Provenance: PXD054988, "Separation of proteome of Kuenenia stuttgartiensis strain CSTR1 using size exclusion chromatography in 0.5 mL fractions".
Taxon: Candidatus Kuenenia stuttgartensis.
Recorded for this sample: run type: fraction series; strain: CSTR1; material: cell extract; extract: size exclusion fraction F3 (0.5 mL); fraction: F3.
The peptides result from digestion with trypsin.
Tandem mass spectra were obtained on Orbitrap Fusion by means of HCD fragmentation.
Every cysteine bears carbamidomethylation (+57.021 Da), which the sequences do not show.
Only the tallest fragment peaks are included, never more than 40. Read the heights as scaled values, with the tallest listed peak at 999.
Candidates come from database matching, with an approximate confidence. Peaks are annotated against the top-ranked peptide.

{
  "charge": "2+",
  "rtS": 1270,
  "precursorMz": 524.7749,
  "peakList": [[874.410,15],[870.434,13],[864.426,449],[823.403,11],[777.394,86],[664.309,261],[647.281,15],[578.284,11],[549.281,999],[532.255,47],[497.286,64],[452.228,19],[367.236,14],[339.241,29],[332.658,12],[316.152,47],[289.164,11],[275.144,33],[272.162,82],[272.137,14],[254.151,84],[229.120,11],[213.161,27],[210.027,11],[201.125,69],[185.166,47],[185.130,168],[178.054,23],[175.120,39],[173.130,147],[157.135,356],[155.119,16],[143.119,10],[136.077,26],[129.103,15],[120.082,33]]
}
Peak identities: 175.120 = y1, 289.164 = y2, 452.228 = y3, 549.281 = y4, 275.144 = y4++, 664.309 = y5, 332.658 = y5++, 777.394 = y6, 864.426 = y7, 185.130 = b2, 272.162 = b3, 272.137 = y2-NH3, 532.255 = y4-NH3, 647.281 = y5-NH3, 254.151 = b3-H2O, 367.236 = b4-H2O, 157.135 = a2, 173.130 = int(LS-CO), 201.125 = int(LS), 229.120 = int(ID), 316.152 = int(SID), 136.077 = immonium Y
Proposed peptide: ALSIDPYNR
Confidence in the match: 99%
Mods: none; Chemical formula: C46H73N13O15; Cleavages seen: 7 of 8; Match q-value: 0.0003; Neutral mass: 1047.535 Da; Order not shown by the fragments: A1-L2